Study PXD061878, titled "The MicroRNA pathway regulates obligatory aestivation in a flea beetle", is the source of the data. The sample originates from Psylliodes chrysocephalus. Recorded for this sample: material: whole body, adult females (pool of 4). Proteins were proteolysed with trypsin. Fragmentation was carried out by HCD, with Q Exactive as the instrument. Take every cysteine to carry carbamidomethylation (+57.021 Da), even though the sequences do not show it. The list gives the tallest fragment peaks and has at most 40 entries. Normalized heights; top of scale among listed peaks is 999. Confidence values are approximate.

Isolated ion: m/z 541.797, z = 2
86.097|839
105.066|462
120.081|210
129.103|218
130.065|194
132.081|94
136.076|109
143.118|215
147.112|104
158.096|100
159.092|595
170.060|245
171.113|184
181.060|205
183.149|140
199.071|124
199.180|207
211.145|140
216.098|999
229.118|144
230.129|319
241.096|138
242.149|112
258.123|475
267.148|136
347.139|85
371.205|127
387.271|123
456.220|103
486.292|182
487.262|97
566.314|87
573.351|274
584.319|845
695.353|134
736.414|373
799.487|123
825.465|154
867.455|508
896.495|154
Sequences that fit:
1. WALQPPGWK	90%
Mods: none; Calculated monoisotopic mass: 1081.5709 Da; Share of listed intensity explained: 40%; Bonds covered: 6 of 8; Source protein: Glycylpeptide N-tetradecanoyltransferase (PSYICH_LOCUS3245, A0A9P0CL48); Position in protein: 185-193; Taxon: Psylliodes chrysocephalus; Observed mass: 1081.579 Da; Order not shown by the fragments: P6-W8
Fragment ions:
86.097|839 [immonium L/I]
105.066|462 [?]
120.081|210 [?]
129.103|218 [y1-H2O]
130.065|194 [?]
132.081|94 [?]
136.076|109 [?]
143.118|215 [?]
147.112|104 [y1]
158.096|100 [?]
159.092|595 [immonium W]
170.060|245 [?]
171.113|184 [?]
181.060|205 [?]
183.149|140 [?]
199.071|124 [?]
199.180|207 [?]
211.145|140 [?]
216.098|999 [?]
229.118|144 [?]
230.129|319 [a2]
241.096|138 [?]
242.149|112 [?]
258.123|475 [b2]
267.148|136 [?]
347.139|85 [?]
371.205|127 [b3]
387.271|123 [?]
456.220|103 [?]
486.292|182 [?]
487.262|97 [y4]
566.314|87 [?]
573.351|274 [?]
584.319|845 [y5]
695.353|134 [y6-NH3]
736.414|373 [?]
799.487|123 [?]
825.465|154 [y7]
867.455|508 [?]
896.495|154 [y8]